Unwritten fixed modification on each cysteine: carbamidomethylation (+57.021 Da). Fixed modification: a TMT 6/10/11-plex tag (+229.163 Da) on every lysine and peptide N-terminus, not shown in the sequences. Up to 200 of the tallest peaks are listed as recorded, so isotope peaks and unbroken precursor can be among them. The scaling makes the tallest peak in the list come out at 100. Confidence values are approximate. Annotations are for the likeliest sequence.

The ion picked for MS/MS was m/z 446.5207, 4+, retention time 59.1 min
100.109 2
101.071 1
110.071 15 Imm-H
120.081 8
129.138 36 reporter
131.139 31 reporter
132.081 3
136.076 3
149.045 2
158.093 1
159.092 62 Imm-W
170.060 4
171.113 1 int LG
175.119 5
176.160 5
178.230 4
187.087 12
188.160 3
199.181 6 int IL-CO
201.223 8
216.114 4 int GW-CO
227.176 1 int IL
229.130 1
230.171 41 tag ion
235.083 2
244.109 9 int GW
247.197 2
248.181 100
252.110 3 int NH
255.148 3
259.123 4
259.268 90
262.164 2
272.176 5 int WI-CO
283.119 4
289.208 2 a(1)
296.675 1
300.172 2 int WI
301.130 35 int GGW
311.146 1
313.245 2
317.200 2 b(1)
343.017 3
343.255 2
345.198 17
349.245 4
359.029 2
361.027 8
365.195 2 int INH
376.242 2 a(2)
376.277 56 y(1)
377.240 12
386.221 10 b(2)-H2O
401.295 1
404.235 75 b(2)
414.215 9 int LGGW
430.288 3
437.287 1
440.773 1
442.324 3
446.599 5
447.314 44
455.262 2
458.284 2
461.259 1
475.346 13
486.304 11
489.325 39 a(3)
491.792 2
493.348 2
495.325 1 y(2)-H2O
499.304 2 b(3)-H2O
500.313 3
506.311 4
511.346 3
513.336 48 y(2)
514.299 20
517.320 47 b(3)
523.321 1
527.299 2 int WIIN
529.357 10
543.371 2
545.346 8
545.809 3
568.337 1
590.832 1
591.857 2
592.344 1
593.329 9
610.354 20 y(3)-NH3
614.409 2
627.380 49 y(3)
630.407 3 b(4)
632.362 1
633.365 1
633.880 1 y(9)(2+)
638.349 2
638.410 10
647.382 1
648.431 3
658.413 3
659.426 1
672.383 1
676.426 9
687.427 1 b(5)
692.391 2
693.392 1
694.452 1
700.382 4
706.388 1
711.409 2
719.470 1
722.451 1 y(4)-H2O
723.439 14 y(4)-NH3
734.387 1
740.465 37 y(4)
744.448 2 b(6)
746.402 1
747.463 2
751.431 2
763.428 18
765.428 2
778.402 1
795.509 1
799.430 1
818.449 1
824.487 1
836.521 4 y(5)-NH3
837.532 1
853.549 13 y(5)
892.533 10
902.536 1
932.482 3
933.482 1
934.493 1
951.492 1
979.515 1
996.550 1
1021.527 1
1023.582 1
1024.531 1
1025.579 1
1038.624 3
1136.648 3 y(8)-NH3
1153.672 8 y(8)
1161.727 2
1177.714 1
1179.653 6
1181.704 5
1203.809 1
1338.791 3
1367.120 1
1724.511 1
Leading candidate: SSILGGWIINHK (0.99)
Mods: only the fixed ones
Mass error: -1.2 ppm
Explained intensity: 54%
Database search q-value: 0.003
Source protein: Spore coat protein E (cotE, P14016)
Location: 33-44
Measured neutral mass: 1782.054 Da
Peptide ends: one end was not made by the enzyme
Residues the ladder does not order: none

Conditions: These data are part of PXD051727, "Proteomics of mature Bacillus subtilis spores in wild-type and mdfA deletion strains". The sample derives from Bacillus subtilis PY79. Recorded for this sample: strain: PY79; material: mature spores; extract: high pH reversed-phase peptide fraction; fraction: 8. Proteolytic enzyme: trypsin. Instrument used: Orbitrap Fusion.